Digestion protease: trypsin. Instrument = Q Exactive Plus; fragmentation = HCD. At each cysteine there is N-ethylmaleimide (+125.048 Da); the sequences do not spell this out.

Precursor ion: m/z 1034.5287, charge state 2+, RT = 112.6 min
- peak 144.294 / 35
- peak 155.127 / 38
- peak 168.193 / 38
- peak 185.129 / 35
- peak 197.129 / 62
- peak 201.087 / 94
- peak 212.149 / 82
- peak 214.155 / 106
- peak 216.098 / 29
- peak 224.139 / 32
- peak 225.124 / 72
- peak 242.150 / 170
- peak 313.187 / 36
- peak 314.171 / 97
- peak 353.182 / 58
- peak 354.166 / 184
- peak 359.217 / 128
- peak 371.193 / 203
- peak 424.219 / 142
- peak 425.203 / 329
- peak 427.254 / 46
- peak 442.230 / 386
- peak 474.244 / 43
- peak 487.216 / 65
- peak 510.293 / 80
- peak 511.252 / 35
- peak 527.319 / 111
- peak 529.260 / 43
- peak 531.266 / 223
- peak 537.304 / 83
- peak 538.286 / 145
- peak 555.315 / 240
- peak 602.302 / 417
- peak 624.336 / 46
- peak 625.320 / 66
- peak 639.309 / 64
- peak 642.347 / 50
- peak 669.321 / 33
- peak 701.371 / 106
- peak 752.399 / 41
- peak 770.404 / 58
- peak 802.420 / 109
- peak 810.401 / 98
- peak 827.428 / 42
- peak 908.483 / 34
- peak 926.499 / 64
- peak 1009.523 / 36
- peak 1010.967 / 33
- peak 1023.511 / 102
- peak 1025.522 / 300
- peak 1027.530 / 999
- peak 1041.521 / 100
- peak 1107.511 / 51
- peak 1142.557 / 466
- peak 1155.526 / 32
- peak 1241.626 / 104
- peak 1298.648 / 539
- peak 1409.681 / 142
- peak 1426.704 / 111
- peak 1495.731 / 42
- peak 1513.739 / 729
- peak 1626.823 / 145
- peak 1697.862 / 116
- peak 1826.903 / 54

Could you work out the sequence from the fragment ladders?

Since the precursor at m/z 1034.5287 has charge 2+, its neutral mass is 2067.043 Da.

y series from the C-terminal end, starting value H2O + H+ (19.018):
y1 155.127: +136.109 = K(+8.01)
y2 212.149: +57.022 = G
y3 359.217: +147.068 = F
y4 474.244: +115.027 = D
y5 531.266: +57.022 = G
y6 602.302: +71.036 = A
y7 701.371: +99.069 = V
y8 802.420: +101.049 = T
y10 1027.530: +225.110 = a gap that may be P + Q (this step gives no order)
y11 1142.557: +115.027 = D
y12 1241.626: +99.069 = V
y13 1298.648: +57.022 = G
y14 1426.704: +128.056 = Q
y15 1513.739: +87.035 = S
y16 1626.823: +113.084 = L/I
y17 1697.862: +71.039 = A
y18 1826.903: +129.041 = E
From the final y ion to the whole peptide (MH+): 241.15 = a gap that may be L/I + Q (this step gives no order)

b series, N-terminal residue first, counted from a proton (1.007):
b2 242.150: +241.143 = a gap that may be L/I + Q (this step gives no order)
b3 371.193: +129.043 = E
b4 442.230: +71.037 = A
b5 555.315: +113.085 = L/I
b6 642.347: +87.032 = S
b7 770.404: +128.057 = Q
b8 827.428: +57.024 = G
b9 926.499: +99.071 = V
b10 1041.521: +115.022 = D

These singly charged ions give only part of the sequence: [241.143 Da]EALSQGVD[225.110 Da]TVAGDFGK(+8.01). L is written for L/I.

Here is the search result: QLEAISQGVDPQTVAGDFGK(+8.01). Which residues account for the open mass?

Gap 241.143 -> QL (241.143)
Gap 225.110 -> PQ (225.111)
Calculated mass 2067.036 Da; observed 2067.043 Da.

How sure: 99%
Identified fragments: 155.127: y1+; 212.149: y2+; 359.217: y3+; 474.244: y4+; 531.266: y5+; 602.302: y6+; 701.371: y7+; 802.420: y8+; 1027.530: y10+; 1142.557: y11+; 1241.626: y12+; 1298.648: y13+; 1426.704: y14+; 1513.739: y15+; 1626.823: y16+; 1697.862: y17+; 1826.903: y18+; 242.150: b2+; 371.193: b3+; 442.230: b4+; 555.315: b5+; 642.347: b6+; 770.404: b7+; 827.428: b8+; 926.499: b9+; 1041.521: b10+; 1009.523: y10-H2O+; 1409.681: y14-NH3+; 1495.731: y15-H2O+; 224.139: b2-H2O+; 225.124: b2-NH3+; 353.182: b3-H2O+; 354.166: b3-NH3+; 424.219: b4-H2O+; 425.203: b4-NH3+; 537.304: b5-H2O+; 538.286: b5-NH3+; 624.336: b6-H2O+; 625.320: b6-NH3+; 752.399: b7-H2O+; 810.401: b8-NH3+; 908.483: b9-H2O+; 1023.511: b10-H2O+; 214.155: a2+; 527.319: a5+; 1025.522: prec-H2O++; 185.129: internal AI; 201.087: internal EA; 216.098: internal SQ; 314.171: internal LEA; 427.254: internal LEAI